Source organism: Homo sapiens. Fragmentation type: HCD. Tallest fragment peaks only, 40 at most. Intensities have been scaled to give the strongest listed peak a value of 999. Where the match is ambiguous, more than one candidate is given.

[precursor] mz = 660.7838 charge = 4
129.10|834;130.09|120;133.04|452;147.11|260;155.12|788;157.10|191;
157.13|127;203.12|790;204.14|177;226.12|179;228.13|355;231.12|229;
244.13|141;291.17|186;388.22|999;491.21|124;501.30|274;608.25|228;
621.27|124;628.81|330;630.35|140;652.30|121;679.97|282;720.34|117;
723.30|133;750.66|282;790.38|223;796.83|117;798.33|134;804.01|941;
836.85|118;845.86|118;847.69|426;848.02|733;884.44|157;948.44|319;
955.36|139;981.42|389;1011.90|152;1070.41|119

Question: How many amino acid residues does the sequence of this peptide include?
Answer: Length: 23 residues.

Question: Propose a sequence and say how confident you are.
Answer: VMC(+57.02)PDARSRC(+57.02)PDGSTC(+57.02)C(+57.02)ELPSGK - very strong

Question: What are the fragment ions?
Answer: 129.10 = y(1)-H2O, 130.09 = y(1)-NH3, 133.04 = immonium C(cam), 147.11 = y(1), 203.12 = a(2), 204.14 = y(2), 231.12 = b(2), 291.17 = y(3), 388.22 = y(4), 501.30 = y(5), 630.35 = y(6), 679.97 = y(18) 3+, 723.30 = b(12) 2+, 750.66 = y(20) 3+, 790.38 = y(7), 804.01 = y(21) 3+, 836.85 = b(15)-H2O 2+, 845.86 = b(15) 2+, 847.69 = y(22) 3+, 848.02 = y(22) 3+ M+1, 1070.41 = b(18) 2+

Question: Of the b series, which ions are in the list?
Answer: b2, b12, b15 and b18.